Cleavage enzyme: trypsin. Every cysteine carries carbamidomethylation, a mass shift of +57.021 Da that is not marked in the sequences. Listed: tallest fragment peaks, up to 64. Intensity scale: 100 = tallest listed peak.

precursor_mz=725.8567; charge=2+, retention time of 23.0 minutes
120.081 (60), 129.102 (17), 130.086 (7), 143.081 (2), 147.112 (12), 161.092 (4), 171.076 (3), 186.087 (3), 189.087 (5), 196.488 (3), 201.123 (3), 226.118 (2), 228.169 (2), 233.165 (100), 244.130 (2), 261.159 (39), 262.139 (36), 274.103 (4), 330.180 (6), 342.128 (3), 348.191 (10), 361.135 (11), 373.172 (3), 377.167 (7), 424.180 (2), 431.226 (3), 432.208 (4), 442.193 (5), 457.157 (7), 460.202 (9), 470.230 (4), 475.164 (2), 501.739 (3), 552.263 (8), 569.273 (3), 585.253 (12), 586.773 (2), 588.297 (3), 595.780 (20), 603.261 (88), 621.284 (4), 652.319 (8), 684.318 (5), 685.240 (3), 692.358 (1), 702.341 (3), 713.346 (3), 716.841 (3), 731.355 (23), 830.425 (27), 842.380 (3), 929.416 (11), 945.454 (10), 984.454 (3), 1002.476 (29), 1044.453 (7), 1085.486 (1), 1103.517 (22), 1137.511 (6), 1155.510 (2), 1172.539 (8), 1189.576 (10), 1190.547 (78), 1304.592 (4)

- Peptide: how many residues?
  13 residues in total.

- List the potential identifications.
  - FLSTGDVKPEDDK, high

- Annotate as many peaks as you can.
  147.11 = y1, 262.14 = y2, 377.17 = y3, 603.26 = y5, 731.36 = y6, 830.43 = y7, 945.45 = y8, 1002.48 = y9, 501.74 = y9 2+, 1103.52 = y10, 552.26 = y10 2+, 1190.55 = y11, 595.78 = y11 2+, 652.32 = y12 2+, 261.16 = b2, 348.19 = b3, 621.28 = b6, 1189.58 = b11, 1304.59 = b12, 129.10 = y1-H2O, 130.09 = y1-NH3, 244.13 = y2-H2O, 585.25 = y5-H2O, 713.35 = y6-H2O, 984.45 = y9-H2O, 330.18 = b3-H2O, 431.23 = b4-H2O, 702.34 = b7-H2O, 1172.54 = b11-NH3, 586.77 = b11-NH3 2+, 233.17 = a2, 716.84 = prec-H2O 2+, 161.09 = int ST-CO, 171.08 = int ST-H2O, 189.09 = int ST, 201.12 = int LS, 228.17 = int VK, 274.10 = int TGD, 342.13 = int PED, 361.14 = int STGD, 373.17 = int TGDV, 457.16 = int PEDD, 120.08 = imm. F

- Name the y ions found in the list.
  y1, y2, y3, y5, y6, y7, y8, y9, y10, y11 and y12.